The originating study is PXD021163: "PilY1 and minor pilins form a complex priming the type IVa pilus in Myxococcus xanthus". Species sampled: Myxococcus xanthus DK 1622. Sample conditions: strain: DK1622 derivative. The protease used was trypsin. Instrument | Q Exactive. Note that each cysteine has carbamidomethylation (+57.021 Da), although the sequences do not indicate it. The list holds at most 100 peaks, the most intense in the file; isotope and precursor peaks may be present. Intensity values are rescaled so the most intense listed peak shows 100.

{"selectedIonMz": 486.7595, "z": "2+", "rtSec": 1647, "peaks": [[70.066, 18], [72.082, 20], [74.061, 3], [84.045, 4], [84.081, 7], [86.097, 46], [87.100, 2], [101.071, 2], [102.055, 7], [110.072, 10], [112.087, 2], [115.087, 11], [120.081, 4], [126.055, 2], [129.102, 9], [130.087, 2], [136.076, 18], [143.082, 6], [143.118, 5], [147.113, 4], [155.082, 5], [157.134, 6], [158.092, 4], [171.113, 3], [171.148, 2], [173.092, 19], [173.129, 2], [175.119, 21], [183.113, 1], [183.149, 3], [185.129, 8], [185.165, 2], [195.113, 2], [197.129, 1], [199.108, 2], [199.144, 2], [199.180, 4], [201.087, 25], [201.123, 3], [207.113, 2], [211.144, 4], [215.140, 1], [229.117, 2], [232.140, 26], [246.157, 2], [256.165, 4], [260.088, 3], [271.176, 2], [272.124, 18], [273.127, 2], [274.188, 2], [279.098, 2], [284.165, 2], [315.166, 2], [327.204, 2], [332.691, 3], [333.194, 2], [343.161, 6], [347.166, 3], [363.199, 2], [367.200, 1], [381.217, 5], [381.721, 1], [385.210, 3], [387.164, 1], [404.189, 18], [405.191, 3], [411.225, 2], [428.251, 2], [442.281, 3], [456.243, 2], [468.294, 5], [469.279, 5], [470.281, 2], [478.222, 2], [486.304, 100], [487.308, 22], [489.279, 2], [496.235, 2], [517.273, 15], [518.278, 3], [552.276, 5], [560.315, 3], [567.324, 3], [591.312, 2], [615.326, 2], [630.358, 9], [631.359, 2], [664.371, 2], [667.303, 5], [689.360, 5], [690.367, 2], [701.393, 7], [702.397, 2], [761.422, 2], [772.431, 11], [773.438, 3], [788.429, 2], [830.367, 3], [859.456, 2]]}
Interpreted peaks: 84.045 (Imm-E-H2O), 86.097 (Imm-L/I), 87.100 (Imm-L/I M+1), 102.055 (Imm-E), 112.087 (Imm-R-NH3), 115.087 (int. AA-CO), 143.082 (int. AA), 143.118 (int. LG-CO), 157.134 (int. AL-CO), 158.092 (y1-NH3), 171.113 (int. LG), 173.092 (a2), 175.119 (y1), 185.129 (int. AL), 201.087 (b2), 232.140 (y2), 256.165 (int. AAL), 272.124 (b3), 273.127 (b3 M+1), 315.166 (a4), 343.161 (b4), 347.166 (y3), 385.210 (int. EAAL), 387.164 (y4-NH3), 404.189 (y4), 405.191 (y4 M+1), 428.251 (a5), 456.243 (b5), 517.273 (y5), 518.278 (y5 M+1), 630.358 (y6), 631.359 (y6 M+1), 701.393 (y7), 702.397 (y7 M+1), 772.431 (y8), 773.438 (y8 M+1)
Leading candidate: AEAALLGN(+0.98)GR - very strong
Modifications: deamidation on N8
Calculated monoisotopic mass: 971.5036 Da
Mass error: +0.9 ppm
Matched intensity: 47%
Bond coverage: 8 of 9
Protein match: Lipoprotein (MXAN_7000, Q1CWW0)
Protein's organism: Myxococcus xanthus
Neutral mass: 971.504 Da
Order not fixed by the main ion series: A1-E2